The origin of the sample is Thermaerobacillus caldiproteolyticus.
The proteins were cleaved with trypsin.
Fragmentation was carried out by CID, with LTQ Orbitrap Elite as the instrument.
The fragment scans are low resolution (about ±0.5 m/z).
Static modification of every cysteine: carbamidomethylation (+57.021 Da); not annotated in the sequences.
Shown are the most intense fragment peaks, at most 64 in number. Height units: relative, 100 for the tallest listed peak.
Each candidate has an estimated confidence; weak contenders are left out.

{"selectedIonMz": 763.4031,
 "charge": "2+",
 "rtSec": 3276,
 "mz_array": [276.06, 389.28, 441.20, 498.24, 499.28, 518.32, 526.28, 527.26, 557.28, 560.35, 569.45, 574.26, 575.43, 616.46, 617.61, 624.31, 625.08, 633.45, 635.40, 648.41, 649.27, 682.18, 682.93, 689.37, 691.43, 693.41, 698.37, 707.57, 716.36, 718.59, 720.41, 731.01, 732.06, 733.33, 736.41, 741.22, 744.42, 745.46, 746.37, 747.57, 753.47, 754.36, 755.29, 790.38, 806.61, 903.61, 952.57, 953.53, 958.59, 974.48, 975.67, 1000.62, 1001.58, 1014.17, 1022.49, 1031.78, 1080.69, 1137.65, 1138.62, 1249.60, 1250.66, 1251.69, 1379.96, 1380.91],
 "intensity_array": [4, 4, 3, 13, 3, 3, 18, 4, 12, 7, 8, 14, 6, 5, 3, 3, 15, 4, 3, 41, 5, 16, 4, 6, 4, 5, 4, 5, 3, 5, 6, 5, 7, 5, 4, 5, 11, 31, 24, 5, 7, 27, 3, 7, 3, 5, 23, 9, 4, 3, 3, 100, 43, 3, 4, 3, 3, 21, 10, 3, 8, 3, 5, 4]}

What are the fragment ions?
  276.06 y2
  574.26 y5
  689.37 y6
  790.38 y7
  903.61 y8
  1000.62 y9
  1137.65 y10
  633.45 y11 2+
  526.28 b4
  736.41 b6
  952.57 b8
  1080.69 b9
  1250.66 b11
  557.28 y5-NH3
  498.24 a4
  754.36 precursor-H2O 2+
  527.26 b4 isotope
  575.43 y5 isotope
  953.53 b8 isotope
  1001.58 y9 isotope
  1138.62 y10 isotope
  1251.69 b11 isotope

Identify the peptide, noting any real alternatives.
LFQHPLTDQGIEK
Match probability: 99%

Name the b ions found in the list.
b4, b6, b8, b9 and b11.

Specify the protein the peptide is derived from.
Probable transaldolase (tal, A0A7V9Z5J5), residues 192 to 204.

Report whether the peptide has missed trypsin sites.
None were missed.